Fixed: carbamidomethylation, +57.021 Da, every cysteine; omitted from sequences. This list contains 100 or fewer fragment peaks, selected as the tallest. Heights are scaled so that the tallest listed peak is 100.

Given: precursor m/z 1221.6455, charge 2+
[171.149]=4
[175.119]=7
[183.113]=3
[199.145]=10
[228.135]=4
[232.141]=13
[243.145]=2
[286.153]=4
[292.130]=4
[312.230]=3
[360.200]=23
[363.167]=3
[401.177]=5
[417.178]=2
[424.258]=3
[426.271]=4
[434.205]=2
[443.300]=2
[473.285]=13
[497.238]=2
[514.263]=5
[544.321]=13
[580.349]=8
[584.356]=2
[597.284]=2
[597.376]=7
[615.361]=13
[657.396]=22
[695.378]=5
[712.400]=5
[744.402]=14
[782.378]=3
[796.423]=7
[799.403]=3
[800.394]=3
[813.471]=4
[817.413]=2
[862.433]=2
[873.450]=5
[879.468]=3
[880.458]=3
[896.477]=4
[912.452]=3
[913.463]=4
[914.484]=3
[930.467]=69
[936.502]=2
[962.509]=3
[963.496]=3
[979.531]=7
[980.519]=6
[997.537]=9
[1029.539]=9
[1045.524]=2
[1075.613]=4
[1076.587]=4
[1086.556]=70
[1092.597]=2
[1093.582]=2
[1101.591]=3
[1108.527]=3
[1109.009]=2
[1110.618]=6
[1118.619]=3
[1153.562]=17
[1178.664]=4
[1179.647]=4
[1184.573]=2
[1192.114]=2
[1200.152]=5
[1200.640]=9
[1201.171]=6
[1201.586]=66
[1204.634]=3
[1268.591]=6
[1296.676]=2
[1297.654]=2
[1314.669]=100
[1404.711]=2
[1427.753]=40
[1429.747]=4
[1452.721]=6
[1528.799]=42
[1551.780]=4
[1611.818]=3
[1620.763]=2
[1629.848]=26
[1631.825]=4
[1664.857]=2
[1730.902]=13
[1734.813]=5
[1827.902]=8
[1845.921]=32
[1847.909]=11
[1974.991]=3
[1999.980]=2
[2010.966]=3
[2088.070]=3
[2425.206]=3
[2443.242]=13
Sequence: VVINK[+43.0058]DTTTIIDGVGEEAAIQGR
Certainty: 90%
Bonds covered: 21 of 22
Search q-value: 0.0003
Measured neutral mass: 2441.276 Da
Order not fixed by the main ion series: none
Identified fragments:
y1 175.119
y2 232.141
y3 360.200
y4 473.285
y5 544.321
y6 615.361
y7 744.402
y8 873.450
y9 930.467
y10 1029.539
y11 1086.556
y12 1201.586
y13 1314.669
y14 1427.753
y15 1528.799
y16 1629.848
y17 1730.902
y18 1845.921
b2 199.145
b3 312.230
b4 426.271
b5 597.376
b6 712.400
y9-H2O 912.452
b5-NH3 580.349
b6-NH3 695.378
b7-NH3 796.423
b8-H2O 896.477
b9-H2O 997.537
b10-H2O 1110.618
a2 171.149
IN internal 228.135
NK[+43.0058] internal 286.153
NK[+43.0058]D internal 401.177
INK[+43.0058]D internal 514.263

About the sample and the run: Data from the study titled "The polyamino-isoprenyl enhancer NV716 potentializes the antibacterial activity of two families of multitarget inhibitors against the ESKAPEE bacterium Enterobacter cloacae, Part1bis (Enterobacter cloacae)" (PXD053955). Source organism: Enterobacter cloacae. Conditions of this sample: strain: ATCC 23355; material: cell lysate; extract: streptavidin enrichment of click-labelled proteins. The proteins had been digested by trypsin. What were the spectra measured on? Q Exactive Plus. Fragment m/z values are singly charged equivalents where a charge could be assigned, and as recorded otherwise.